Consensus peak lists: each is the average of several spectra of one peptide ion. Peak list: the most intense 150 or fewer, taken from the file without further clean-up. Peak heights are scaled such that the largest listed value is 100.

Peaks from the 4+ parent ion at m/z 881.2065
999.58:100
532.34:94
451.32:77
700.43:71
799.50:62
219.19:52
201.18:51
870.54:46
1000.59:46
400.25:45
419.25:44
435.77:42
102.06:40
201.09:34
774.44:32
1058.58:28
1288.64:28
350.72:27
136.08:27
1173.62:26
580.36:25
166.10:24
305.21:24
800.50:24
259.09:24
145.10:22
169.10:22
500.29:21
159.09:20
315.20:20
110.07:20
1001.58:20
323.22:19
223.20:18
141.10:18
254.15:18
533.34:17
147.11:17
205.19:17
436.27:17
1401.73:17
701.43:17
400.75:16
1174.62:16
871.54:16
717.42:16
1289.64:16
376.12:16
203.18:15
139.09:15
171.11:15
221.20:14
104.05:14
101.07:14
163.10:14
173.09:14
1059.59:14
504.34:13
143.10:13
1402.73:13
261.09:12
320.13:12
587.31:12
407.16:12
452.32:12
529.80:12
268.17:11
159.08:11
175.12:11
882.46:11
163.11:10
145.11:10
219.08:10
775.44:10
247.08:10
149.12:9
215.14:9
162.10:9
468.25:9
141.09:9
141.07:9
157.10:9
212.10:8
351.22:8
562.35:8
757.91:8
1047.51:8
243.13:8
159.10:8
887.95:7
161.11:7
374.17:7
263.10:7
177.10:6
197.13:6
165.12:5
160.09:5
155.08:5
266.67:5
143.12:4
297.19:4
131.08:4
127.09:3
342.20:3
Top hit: [+304.2054]-NLPAVAELGTASGFDMELLDN[+0.9840]GNLGHEK[+304.2054]
Probability: 99%
Calculated monoisotopic mass: 3520.7969 Da | Share of listed intensity explained: 65% | Backbone bonds with an ion: 18 of 27 | Protein: Multidrug resistance protein MdtF (mdtF, P37637) | Taxon: Escherichia coli
Interpreted peaks:
| m/z | ion |
|---|---|
| 102.06 | immonium E |
| 104.05 | immonium M |
| 110.07 | immonium H |
| 131.08 | internal GT-28 |
| 141.07 | internal GT-18 |
| 141.10 | internal PA-28 |
| 143.12 | internal AV-28 |
| 145.10 | internal TA-28 |
| 155.08 | internal TA-18 |
| 159.08 | internal GT |
| 169.10 | internal PA |
| 171.11 | internal AV |
| 173.09 | internal TA |
| 201.09 | internal AE |
| 215.14 | internal EL-28 |
| 219.08 | internal DM-28 |
| 243.13 | internal EL |
| 247.08 | internal DM |
| 261.09 | internal ME |
| 263.10 | internal FD |
| 268.17 | internal PAV |
| 305.21 | tag ion |
| 320.13 | internal GFD |
| 342.20 | internal LLD |
| 374.17 | internal MEL |
| 376.12 | internal DME |
| 407.16 | internal SGFD |
| 419.25 | b1 |
| 451.32 | y1 |
| 452.32 | y1 isotope |
| 468.25 | internal PAVAE |
| 504.34 | a2 |
| 529.80 | y7(2+) |
| 532.34 | b2 |
| 533.34 | b2 isotope |
| 562.35 | y2-18 |
| 580.36 | y2 |
| 587.31 | y8(2+) |
| 700.43 | b4 |
| 701.43 | b4 isotope |
| 717.42 | y3 |
| 757.91 | y11(2+) |
| 774.44 | y4 |
| 775.44 | y4 isotope |
| 799.50 | b5 |
| 800.50 | b5 isotope |
| 870.54 | b6 |
| 871.54 | b6 isotope |
| 887.95 | y13(2+) |
| 999.58 | b7 |
| 1000.59 | b7 isotope |
| 1001.58 | y6 |
| 1047.51 | y16(2+) |
| 1058.58 | y7 |
| 1059.59 | y7 isotope |
| 1173.62 | y8 |
| 1174.62 | parent(3+) |
| 1288.64 | y9 |
| 1289.64 | y9 isotope |
| 1401.73 | y10 |
| 1402.73 | y10 isotope |

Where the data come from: Material from Escherichia coli was analysed. The spectra were recorded with HCD fragmentation.